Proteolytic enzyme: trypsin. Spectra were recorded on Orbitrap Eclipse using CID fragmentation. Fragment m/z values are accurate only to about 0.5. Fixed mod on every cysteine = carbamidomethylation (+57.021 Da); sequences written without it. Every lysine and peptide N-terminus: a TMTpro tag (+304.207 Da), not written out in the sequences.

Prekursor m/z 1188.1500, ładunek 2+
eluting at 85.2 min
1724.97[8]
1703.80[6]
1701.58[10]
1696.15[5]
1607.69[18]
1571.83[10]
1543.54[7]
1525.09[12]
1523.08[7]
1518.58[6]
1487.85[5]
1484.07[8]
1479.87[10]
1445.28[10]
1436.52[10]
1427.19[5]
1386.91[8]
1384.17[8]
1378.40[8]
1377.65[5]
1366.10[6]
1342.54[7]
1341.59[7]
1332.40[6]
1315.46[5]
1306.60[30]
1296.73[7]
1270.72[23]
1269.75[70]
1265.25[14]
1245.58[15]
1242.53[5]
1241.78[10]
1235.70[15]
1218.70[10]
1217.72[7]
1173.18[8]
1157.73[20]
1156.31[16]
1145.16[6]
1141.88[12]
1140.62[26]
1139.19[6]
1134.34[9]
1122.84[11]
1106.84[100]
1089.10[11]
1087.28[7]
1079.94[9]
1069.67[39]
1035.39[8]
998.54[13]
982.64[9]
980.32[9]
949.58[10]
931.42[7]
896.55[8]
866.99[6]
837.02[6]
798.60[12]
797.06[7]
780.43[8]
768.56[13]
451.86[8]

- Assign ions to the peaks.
  - y4, 768.56
- b4-H2O, 780.43
- b4, 798.60
- y5, 896.55
- b6, 998.54
- b7, 1069.67
- y7, 1106.84
- b8-H2O, 1122.84
- b8, 1140.62
- y8-H2O, 1217.72
- y8-NH3, 1218.70
- y8, 1235.70
- a9, 1241.78
- b9, 1269.75
- b9 isotope, 1270.72
- y9, 1306.60
- b11, 1479.87
- b12, 1607.69
- y13, 1724.97

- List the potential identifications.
  * QMSFSLAAEPIQGPYK (confidence 99%)

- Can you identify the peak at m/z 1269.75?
  At m/z 1269.75 the ion is b9, which denotes the first 9 residues (QMSFSLAAE), charge 1+.

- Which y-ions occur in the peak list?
  y4, y5, y7, y8, y9 and y13.

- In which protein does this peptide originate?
  Murinoglobulin-1 (Mug1, P28665), residues 189 to 204; the same sequence is also encoded elsewhere (other genes: 1).

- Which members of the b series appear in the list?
  b4, b6, b7, b8, b9, b11 and b12.